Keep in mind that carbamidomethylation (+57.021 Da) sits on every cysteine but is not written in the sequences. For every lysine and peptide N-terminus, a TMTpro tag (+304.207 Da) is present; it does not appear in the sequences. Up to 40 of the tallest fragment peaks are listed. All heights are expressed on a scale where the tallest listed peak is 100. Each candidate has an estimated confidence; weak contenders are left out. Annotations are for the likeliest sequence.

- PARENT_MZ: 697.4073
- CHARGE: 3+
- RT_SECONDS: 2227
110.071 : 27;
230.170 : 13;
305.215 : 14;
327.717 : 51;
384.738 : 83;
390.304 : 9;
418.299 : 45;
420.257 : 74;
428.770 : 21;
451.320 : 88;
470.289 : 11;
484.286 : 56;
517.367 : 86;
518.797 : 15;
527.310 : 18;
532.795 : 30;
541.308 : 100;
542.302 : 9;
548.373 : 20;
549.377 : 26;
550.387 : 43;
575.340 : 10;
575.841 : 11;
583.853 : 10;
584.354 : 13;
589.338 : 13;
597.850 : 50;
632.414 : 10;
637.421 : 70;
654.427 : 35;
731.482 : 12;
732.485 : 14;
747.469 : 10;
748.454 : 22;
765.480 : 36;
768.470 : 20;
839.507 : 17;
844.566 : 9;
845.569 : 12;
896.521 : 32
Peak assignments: imm. H = 110.071, cleaved tag = 305.215, b3^2+ = 327.717, b4^2+ = 384.738, a1 = 390.304, b1 = 418.299, b5^2+ = 420.257, y1 = 451.320, b6^2+ = 484.286, b2 = 517.367, b7-NH3^2+ = 532.795, b7^2+ = 541.308, y2 = 550.387, b8-NH3^2+ = 589.338, b8^2+ = 597.850, y3 = 637.421, b3 = 654.427, y4-H2O = 747.469, y4-NH3 = 748.454, y4 = 765.480, b4 = 768.470, b5 = 839.507, y5 = 896.521
Call: LVHNAQNLMQSVK
ID confidence: 99%
Next best: n/a
PTMs: only the fixed ones
Formula: C79[13C]14H158N22[15N]4O25S
Precursor error: +1.8 ppm
Explained intensity: 81%
Organism: Mus musculus
Observed mass: 2089.200 Da
Residues whose order the peaks leave open: none

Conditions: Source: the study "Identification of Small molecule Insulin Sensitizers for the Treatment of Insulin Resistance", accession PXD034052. Sample species: Mus musculus. Cleavage enzyme: trypsin. MS2 spectra: HCD, acquired on Orbitrap Eclipse.